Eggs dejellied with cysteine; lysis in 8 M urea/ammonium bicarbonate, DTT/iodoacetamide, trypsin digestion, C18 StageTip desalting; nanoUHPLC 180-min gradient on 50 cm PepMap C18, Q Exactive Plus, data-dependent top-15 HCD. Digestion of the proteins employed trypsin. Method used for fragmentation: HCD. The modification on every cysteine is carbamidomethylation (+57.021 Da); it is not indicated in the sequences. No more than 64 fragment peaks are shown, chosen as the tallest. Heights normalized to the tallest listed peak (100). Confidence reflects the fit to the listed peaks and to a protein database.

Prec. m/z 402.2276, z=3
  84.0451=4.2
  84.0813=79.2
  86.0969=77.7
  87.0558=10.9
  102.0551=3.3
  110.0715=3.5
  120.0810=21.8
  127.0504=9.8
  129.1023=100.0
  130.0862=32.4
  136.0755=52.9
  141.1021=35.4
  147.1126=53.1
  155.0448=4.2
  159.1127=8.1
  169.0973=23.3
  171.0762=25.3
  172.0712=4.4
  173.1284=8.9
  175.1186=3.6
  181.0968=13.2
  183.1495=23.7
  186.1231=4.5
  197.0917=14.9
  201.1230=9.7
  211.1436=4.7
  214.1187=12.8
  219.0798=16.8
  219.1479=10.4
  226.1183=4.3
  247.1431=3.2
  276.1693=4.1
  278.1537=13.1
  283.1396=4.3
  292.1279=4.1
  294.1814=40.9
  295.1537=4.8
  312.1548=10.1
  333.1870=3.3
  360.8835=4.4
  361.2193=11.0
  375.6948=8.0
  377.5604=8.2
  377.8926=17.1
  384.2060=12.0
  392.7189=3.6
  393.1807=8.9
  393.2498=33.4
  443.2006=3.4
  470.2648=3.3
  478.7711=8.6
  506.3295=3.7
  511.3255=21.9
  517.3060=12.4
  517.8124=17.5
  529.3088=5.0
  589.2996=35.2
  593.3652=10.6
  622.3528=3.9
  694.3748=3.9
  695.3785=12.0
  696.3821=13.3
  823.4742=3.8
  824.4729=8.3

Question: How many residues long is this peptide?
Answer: The peptide is 11 residues long.

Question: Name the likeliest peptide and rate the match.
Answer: GNKPTNSIVFK
Confidence: confident, 99%

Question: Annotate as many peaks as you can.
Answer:
84.0813 → Imm-K-NH3
86.0969 → Imm-L/I
87.0558 → Imm-N
120.0810 → Imm-F
129.1023 → y(1)-H2O
130.0862 → y(1)-NH3
147.1126 → y(1)
155.0448 → b(2)-NH3
172.0712 → b(2)
276.1693 → y(2)-H2O
283.1396 → b(3)-NH3
294.1814 → y(2)
393.2498 → y(3)
506.3295 → y(4)
517.3060 → y(9)(2+)
593.3652 → y(5)

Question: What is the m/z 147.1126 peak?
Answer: The ion y(1) gives the peak at m/z 147.1126; it corresponds to the last residue (K), charge 1+.

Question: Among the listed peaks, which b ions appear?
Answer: b2.